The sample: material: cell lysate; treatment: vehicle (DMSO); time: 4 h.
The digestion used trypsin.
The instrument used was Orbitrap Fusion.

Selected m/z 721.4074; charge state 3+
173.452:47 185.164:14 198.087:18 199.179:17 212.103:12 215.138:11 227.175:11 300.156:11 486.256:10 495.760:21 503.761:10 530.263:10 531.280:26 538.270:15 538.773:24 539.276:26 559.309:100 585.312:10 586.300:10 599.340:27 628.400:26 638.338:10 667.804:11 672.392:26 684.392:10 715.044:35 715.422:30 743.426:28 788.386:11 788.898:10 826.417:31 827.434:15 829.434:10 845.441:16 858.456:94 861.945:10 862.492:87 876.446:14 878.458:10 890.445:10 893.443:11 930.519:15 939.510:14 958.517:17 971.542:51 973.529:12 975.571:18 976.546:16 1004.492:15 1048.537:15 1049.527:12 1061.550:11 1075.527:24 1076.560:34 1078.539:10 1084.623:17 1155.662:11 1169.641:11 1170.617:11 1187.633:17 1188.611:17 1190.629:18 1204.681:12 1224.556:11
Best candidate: LKEDIPYVQTIFSPLTVAK (prob. 0.90)
Elemental formula: C102H164N22O29
Error: -1.4 ppm
Matched intensity: 22%
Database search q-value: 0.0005
Precursor neutral mass: 2161.200 Da
Matched peaks: y8 = 862.49, y7 = 715.42, b5 = 599.34, y6 = 628.40, y9 = 975.57, b8 = 958.52, b10 = 1187.63, a8 = 930.52, y11 = 1204.68, b10-H2O = 1169.64, b10-NH3 = 1170.62, b4 = 486.26, b10-H2O(2+) = 585.31